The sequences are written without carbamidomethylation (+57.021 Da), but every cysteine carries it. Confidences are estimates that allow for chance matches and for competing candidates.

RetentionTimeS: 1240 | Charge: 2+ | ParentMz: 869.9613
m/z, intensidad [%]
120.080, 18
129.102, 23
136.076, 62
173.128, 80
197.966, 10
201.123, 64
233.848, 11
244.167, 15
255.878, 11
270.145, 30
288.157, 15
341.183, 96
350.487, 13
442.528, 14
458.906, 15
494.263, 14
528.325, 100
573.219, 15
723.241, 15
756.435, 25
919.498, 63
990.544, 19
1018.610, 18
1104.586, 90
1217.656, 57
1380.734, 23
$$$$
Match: SLSAYLNAYLDQRPK
Match confidence: almost certain
Mods: none
Elemental formula: C78H123N21O24
Explained intensity: 83%
Cleavages seen: 10 of 14
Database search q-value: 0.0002
Source protein: Uncharacterized protein (F7218_07385, A0A7K1P208)
Protein positions: 34-48
Taxon: Helicobacter pylori
Neutral mass: 1737.908 Da
Peak identities: 244.167 is y2; 528.325 is y4; 756.435 is y6; 919.498 is y7; 990.544 is y8; 1104.586 is y9; 1217.656 is y10; 1380.734 is y11; 201.123 is b2; 288.157 is b3; 129.102 is y1-H2O; 270.145 is b3-H2O; 341.183 is b4-H2O; 173.128 is a2; 136.076 is imm(Y)

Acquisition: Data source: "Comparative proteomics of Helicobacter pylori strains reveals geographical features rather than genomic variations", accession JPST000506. Proteolysis was carried out with trypsin.